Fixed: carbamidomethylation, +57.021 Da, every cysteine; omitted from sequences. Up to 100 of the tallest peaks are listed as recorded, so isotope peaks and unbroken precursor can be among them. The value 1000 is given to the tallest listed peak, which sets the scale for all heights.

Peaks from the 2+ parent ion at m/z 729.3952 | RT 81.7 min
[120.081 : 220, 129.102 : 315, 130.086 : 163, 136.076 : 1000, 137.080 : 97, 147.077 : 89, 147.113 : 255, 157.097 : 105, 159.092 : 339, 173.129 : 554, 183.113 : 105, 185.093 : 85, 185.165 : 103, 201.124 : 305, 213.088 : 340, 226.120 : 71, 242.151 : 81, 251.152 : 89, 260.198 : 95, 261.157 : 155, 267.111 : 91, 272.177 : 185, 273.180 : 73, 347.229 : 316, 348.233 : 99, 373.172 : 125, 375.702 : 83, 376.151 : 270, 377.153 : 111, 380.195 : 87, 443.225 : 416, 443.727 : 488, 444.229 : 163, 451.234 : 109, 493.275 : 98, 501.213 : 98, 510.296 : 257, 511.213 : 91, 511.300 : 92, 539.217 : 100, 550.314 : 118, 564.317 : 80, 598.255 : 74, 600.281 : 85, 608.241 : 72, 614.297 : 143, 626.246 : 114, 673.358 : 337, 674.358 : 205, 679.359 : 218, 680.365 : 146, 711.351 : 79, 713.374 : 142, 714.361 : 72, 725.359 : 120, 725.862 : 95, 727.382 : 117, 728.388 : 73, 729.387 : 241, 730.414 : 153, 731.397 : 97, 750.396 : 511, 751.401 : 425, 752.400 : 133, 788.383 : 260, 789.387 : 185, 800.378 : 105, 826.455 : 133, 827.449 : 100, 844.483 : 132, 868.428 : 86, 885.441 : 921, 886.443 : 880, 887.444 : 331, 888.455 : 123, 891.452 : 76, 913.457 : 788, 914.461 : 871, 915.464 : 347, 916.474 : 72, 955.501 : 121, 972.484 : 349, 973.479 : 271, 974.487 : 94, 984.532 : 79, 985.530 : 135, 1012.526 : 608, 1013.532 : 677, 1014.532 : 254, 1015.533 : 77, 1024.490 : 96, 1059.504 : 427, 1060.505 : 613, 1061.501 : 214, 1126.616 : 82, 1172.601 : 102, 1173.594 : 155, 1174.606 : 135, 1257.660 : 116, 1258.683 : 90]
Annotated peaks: 147.113 = y1 +K | 261.157 = y2 +N | 731.397 = y6 | 844.483 = y7 +L | 1257.660 = y11 | 201.124 = b2 +SL | 373.172 = b4 +GD | 129.102 = y1-18 | 130.086 = y1-17 | 183.113 = b2-18 | 173.129 = a2
Match: SLGDIQLEDIINK
Estimated probability: 90%
Alternative assignments: nothing close
Precursor error: -1.0 ppm
Share of listed intensity explained: 11%
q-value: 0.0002
Species: Dicentrarchus labrax
Measured neutral mass: 1456.776 Da
Order not fixed by the main ion series: S1-L2, G3-D4, I5-Q6, E8-I11

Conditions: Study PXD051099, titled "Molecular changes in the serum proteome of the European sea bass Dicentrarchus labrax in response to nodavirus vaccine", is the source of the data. The sample material stems from Dicentrarchus labrax. Experimental condition: material: blood serum. Peptides were produced with trypsin as the protease. Instrument = Orbitrap Exploris 480.